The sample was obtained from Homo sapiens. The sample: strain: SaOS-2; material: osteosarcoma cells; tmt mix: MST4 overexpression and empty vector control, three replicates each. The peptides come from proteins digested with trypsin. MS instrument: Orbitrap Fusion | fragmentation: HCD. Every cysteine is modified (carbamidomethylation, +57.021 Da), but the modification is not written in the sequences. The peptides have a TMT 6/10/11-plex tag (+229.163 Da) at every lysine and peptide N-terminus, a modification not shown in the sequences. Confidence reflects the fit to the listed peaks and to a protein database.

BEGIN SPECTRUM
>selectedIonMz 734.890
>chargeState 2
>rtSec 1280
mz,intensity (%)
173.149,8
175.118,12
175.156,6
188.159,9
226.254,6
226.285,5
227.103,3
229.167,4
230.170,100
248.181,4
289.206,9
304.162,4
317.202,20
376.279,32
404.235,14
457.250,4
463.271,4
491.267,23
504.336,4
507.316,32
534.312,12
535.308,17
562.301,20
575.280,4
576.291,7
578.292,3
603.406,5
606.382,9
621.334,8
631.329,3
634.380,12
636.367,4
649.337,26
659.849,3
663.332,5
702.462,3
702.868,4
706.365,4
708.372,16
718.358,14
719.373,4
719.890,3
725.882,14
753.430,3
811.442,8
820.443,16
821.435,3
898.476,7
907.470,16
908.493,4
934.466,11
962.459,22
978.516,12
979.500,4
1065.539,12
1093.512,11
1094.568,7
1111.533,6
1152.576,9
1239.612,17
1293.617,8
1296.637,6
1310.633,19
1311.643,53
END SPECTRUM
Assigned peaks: 376.279 is y1 +K, 507.316 is y2 +M, 636.367 is y3 +E, 820.443 is y5 +SP, 907.470 is y6 +S, 978.516 is y7 +A, 1065.539 is y8 +S, 1152.576 is y9 +S, 317.202 is b1 +S, 404.235 is b2 +S, 491.267 is b3 +S, 562.301 is b4 +A, 649.337 is b5 +S, 962.459 is b8 +SPE, 1093.512 is b9 +M, 631.329 is b5-18, 718.358 is b6-18, 289.206 is a1, 463.271 is a3, 534.312 is a4, 934.466 is a8, 725.882 is parent-18^2, 227.103 is internal PE, 230.170 is cleaved tag
Peptide: SSSASSPEMK (near certain)
Theoretical neutral mass: 1467.7645 Da
Cleavages seen: 8 of 9
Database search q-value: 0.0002
Source protein: Serine/arginine repetitive matrix protein 2 (SRRM2, Q9UQ35)
Species: Homo sapiens
Precursor neutral mass: 1467.765 Da
Residues whose order the peaks leave open: S6-P7